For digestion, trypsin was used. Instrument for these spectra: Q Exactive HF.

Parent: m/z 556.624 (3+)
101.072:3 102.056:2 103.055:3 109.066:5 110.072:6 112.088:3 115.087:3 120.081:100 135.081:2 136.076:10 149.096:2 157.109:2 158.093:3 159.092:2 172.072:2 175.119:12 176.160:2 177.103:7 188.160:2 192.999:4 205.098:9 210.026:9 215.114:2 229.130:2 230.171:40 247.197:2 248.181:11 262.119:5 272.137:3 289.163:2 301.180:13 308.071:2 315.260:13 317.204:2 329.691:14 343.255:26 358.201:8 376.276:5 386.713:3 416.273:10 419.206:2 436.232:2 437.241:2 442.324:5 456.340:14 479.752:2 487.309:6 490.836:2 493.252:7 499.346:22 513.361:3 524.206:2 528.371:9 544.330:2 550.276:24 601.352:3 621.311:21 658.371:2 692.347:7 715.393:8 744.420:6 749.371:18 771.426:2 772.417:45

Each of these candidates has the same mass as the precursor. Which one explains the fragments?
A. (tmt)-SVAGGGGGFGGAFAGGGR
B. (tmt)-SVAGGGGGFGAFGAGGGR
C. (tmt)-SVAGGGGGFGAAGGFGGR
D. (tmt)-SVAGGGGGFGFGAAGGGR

(tmt)-SVAGGGGGFGAAGGFGGR, listed as C. Looking at matched b and y ions, we get 12 for A, 13 for B, 16 for C and 12 for D.

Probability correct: 99%
Assigned peaks:
- 112.088: imm(R-NH3)
- 120.081: imm(F)
- 157.109: y1-H2O
- 158.093: y1-NH3
- 172.072: internal-GGG
- 175.119: y1
- 177.103: internal-GF-CO
- 205.098: internal-GF
- 215.114: y2-NH3
- 230.171: whole tag
- 262.119: internal-GGF
- 272.137: y3-NH3
- 289.163: y3
- 317.204: b1
- 416.273: b2
- 419.206: y4-NH3
- 436.232: y4
- 487.309: b3
- 493.252: y5
- 544.330: b4
- 550.276: y6
- 601.352: b5
- 621.311: y7
- 658.371: b6
- 692.347: y8
- 715.393: b7
- 744.420: a8
- 749.371: y9
- 772.417: b8